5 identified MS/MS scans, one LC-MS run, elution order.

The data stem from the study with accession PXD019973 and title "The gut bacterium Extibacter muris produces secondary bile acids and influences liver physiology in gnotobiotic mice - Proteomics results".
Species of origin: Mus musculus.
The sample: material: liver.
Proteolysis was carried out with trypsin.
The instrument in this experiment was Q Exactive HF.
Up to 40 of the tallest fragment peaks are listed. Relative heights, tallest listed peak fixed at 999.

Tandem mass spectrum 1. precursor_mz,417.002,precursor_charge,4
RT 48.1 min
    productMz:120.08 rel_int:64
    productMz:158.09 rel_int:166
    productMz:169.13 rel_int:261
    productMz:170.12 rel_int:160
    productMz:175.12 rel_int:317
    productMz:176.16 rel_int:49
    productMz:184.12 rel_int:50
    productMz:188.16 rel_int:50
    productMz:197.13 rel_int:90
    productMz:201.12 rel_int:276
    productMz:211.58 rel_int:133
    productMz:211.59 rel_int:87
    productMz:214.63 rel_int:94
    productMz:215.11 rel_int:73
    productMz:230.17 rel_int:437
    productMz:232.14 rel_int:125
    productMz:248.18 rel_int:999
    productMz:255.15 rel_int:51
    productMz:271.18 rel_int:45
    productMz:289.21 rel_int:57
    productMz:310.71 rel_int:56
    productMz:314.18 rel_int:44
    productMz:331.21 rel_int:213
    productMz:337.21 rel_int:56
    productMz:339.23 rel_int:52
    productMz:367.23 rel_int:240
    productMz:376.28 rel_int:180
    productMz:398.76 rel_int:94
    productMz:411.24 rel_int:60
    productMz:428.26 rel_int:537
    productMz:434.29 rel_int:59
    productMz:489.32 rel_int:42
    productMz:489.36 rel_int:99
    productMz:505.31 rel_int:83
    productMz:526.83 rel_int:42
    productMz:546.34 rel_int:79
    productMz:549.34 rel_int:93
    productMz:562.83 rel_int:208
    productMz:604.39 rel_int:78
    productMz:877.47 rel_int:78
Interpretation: GILRQITINDLPVGR, 90%
Molecular formula: C73H129N23O21
Intensity explained: 33%
Taxon: Mus musculus
Order not shown by the fragments: G1-N9
Explained peaks: y1 = 175.12, y2 = 232.14, y3 = 331.21, y4 = 428.26, y4 2+ = 214.63, y5 2+ = 271.18, b9 2+ = 505.31, b10 2+ = 562.83, y1-NH3 = 158.09, y2-NH3 = 215.11, y3-NH3 = 314.18, y4-NH3 = 411.24

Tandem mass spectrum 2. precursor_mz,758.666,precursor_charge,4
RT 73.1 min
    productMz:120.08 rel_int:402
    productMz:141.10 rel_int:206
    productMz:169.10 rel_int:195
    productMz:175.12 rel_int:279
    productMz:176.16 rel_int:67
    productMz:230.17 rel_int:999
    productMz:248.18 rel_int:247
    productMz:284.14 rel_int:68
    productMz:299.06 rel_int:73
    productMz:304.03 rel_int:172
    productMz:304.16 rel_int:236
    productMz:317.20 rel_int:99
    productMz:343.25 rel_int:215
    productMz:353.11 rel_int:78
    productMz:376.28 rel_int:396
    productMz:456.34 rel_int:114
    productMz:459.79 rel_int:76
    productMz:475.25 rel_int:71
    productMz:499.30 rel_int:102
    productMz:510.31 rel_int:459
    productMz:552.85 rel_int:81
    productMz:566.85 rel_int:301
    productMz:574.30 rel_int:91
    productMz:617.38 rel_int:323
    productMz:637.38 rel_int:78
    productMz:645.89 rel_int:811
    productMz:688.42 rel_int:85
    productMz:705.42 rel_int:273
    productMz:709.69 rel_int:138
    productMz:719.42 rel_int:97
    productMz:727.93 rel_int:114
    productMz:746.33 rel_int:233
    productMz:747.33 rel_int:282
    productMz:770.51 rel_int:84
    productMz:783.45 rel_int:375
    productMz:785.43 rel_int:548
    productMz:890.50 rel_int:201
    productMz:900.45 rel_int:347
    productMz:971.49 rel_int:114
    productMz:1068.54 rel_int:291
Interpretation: (tmt)-TK(tmt)TETITGFQVDAIPAN(deam)GQTPVQR, 99%
Molecular formula: C127[13C]8H221N33[15N]2O43
Intensity explained: 65%
Taxon: Mus musculus
Order not shown by the fragments: T1-E4, V11-D12, A13-I14, G18-T20, P21-Q23
Explained peaks: y1 = 175.12, y4 = 499.30, y7 = 785.43, y8 = 900.45, y9 = 971.49, y10 = 1068.54, b4 2+ = 459.79, b5 2+ = 510.31, b6 2+ = 566.85, b7 2+ = 617.38, b8 2+ = 645.89, b9 2+ = 719.42, b10 2+ = 783.45, b12 2+ = 890.50, PA-CO internal = 141.10, PA internal = 169.10, F immonium = 120.08, cleaved tag = 230.17

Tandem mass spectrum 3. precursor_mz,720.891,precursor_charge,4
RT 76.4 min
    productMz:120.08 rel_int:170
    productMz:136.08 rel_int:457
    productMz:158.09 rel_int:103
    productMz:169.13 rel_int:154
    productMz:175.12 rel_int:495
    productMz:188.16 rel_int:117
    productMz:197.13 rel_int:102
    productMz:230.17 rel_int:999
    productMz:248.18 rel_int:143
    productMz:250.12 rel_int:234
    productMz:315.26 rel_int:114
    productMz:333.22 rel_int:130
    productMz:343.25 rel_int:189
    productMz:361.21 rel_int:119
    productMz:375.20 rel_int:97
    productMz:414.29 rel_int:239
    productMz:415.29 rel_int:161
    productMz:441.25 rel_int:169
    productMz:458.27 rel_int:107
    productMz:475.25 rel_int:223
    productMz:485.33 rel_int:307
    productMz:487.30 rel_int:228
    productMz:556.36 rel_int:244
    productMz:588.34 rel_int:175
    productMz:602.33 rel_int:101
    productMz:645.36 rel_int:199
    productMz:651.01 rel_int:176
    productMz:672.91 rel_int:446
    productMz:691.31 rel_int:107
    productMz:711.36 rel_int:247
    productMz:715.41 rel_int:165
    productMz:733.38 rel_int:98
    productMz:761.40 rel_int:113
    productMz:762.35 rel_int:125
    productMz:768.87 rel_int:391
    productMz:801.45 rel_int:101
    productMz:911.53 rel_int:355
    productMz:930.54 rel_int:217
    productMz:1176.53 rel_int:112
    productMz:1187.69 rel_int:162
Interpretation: (tmt)-MNLGVGAYRDDN(deam)GK(tmt)PYVLPSVR, 90%
Molecular formula: C122[13C]8H208N32[15N]2O37S
Intensity explained: 58%
Taxon: Mus musculus
Order not shown by the fragments: V5-G6, A7-D11, G13-K14, P15-L18, P19-V21
Explained peaks: y1 = 175.12, y4 = 458.27, y8 = 930.54, y10 2+ = 672.91, y20 4+ = 602.33, b1 = 361.21, b2 = 475.25, b3 = 588.34, b4 = 645.36, b6 = 801.45, b11 2+ = 711.36, b12 2+ = 768.87, b14 3+ = 651.01, y1-NH3 = 158.09, y4-NH3 = 441.25, a1 = 333.22, GK(tmt) internal = 415.29, Y immonium = 136.08, cleaved tag = 230.17

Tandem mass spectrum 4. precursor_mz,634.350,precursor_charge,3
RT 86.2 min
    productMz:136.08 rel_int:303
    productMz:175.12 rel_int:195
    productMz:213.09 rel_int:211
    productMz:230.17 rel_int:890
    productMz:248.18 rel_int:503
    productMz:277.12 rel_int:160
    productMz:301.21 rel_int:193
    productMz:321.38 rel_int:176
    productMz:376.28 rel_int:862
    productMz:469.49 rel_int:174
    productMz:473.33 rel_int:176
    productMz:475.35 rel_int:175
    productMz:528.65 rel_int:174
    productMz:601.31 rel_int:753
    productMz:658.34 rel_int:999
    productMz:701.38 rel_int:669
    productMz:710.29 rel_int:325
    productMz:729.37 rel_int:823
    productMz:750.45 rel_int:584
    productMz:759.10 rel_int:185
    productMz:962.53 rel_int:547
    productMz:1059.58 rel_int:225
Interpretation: (tmt)-AANN(deam)GALPPDLSYIVR, 90%; (tmt)-AAN(deam)NGALPPDLSYIVR, 5%
The site of the modification is ambiguous.
Molecular formula: C82[13C]4H138N21[15N]O26
Intensity explained: 69%
Taxon: Mus musculus
Order not shown by the fragments: A2-N4, P9-D10, L11-V15
Explained peaks, taking the likeliest candidate: y1 = 175.12, y6 = 750.45, y8 = 962.53, y9 = 1059.58, b1 = 301.21, b4 = 601.31, b5 = 658.34, b6 = 729.37, a6 = 701.38, PD internal = 213.09, Y immonium = 136.08, cleaved tag = 230.17

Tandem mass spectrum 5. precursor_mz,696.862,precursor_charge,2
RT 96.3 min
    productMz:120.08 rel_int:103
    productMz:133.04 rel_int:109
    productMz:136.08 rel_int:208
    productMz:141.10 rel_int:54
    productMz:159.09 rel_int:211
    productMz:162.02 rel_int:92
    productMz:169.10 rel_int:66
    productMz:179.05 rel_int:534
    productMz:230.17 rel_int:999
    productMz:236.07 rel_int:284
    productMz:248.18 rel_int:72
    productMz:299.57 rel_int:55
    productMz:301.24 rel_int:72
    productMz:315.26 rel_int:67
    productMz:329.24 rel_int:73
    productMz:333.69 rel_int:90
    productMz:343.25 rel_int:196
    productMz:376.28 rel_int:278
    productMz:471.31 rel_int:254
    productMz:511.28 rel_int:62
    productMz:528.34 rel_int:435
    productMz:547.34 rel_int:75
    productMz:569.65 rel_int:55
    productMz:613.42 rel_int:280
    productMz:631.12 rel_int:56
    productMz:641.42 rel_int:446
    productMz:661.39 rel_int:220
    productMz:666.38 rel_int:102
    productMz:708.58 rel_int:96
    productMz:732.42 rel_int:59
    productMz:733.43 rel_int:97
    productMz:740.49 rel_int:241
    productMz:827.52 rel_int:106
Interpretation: (tmt)-LQGIVSWGSGC(cam), 99%
Molecular formula: C58[13C]4H98N15[15N]O18S
Intensity explained: 68%
Taxon: Bos taurus
Cleavage: one end was not made by the enzyme
Order not shown by the fragments: W7-S9
Explained peaks: y1 = 179.05, y2 = 236.07, b1 = 343.25, b2 = 471.31, b3 = 528.34, b4 = 641.42, b5 = 740.49, b6 = 827.52, a1 = 315.26, a4 = 613.42, C(cam) immonium = 133.04, W immonium = 159.09, cleaved tag = 230.17